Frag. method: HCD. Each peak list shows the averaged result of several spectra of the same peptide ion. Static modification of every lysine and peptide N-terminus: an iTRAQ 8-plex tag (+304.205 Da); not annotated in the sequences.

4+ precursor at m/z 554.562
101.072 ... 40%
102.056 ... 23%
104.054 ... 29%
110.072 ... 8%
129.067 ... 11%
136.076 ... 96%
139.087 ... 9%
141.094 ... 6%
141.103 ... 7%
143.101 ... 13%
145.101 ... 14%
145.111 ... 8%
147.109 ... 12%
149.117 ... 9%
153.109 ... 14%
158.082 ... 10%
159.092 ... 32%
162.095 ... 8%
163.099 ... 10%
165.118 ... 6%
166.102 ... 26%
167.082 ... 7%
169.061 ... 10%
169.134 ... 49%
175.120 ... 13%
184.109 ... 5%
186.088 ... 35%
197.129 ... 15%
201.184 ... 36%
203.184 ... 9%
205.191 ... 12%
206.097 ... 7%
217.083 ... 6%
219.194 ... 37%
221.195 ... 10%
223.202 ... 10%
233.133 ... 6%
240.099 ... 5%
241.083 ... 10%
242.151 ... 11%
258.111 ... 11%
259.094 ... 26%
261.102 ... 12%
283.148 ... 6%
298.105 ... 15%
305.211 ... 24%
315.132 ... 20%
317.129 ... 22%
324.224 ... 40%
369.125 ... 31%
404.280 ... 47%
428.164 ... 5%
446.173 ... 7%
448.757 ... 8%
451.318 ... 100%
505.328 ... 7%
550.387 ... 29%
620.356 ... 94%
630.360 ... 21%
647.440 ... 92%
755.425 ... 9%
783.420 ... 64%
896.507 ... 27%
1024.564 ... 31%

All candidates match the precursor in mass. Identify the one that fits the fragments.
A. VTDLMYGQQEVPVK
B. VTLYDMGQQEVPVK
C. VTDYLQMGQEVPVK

C

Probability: 0.99
What each peak is: {"imm(Q)": 101.07, "imm(E)": 102.06, "imm(M)": 104.05, "imm(Y)": 136.08, "internal-VP-CO": 169.13, "internal-GQ": 186.09, "internal-VP": 197.13, "internal-TD": 217.08, "internal-QE-H2O": 240.10, "internal-LQ": 242.15, "internal-QE": 258.11, "intact tag": 305.21, "internal-GQE": 315.13, "internal-QMG": 317.13, "y(3)(2+)": 324.22, "b(1)": 404.28, "internal-MGQE": 446.17, "y(1)": 451.32, "b(2)": 505.33, "y(2)": 550.39, "b(3)": 620.36, "y(3)": 647.44, "a(4)": 755.43, "b(4)": 783.42, "b(5)": 896.51, "b(6)": 1024.56}